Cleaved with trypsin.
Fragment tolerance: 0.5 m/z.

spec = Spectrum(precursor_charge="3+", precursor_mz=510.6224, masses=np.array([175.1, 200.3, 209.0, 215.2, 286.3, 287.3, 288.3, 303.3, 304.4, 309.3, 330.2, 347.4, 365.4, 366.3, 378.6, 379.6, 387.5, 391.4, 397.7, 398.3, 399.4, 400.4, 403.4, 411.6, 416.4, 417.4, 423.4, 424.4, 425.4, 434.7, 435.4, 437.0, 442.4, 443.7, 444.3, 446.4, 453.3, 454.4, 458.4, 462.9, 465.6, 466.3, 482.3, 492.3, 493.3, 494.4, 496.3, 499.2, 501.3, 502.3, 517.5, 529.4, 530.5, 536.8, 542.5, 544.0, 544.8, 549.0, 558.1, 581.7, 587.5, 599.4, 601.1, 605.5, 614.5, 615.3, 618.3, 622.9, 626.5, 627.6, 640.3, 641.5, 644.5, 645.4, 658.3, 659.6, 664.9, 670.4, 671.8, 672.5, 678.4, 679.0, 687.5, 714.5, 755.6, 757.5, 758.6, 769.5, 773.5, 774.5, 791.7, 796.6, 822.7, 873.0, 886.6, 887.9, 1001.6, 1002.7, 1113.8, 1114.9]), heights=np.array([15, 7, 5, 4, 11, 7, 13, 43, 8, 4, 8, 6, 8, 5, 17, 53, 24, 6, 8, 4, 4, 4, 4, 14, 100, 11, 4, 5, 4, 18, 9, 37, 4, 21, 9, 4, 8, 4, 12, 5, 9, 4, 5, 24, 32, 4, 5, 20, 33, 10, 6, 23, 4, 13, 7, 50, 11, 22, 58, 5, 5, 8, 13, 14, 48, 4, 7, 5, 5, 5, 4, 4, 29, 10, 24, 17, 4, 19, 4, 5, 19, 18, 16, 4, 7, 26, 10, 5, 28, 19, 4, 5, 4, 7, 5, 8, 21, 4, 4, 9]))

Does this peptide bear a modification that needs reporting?
No, none to report.

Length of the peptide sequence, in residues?
Its length is 13 residues.

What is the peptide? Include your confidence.
SKLESLVEDLIQR (99%)

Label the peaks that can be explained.
175.1 (y1) | 303.3 (y2) | 379.6 (b7(2+)) | 387.5 (y6(2+)) | 398.3 (y3-H2O) | 416.4 (y3) | 417.4 (y3 isotope) | 437.0 (y7(2+)) | 458.4 (b4) | 492.3 (b9-H2O(2+)) | 493.3 (y8(2+)) | 501.3 (b9(2+)) | 529.4 (y4) | 530.5 (y4 isotope) | 536.8 (y9(2+)) | 549.0 (b10-H2O(2+)) | 558.1 (b10(2+)) | 605.5 (b11-H2O(2+)) | 614.5 (b11(2+)) | 626.5 (y5-H2O) | 644.5 (y5) | 645.4 (y5 isotope) | 658.3 (b6 or y11(2+)) | 678.4 (b12(2+)) | 757.5 (b7) | 758.6 (b7 isotope) | 773.5 (y6) | 886.6 (b8) | 1001.6 (b9) | 1002.7 (b9 isotope)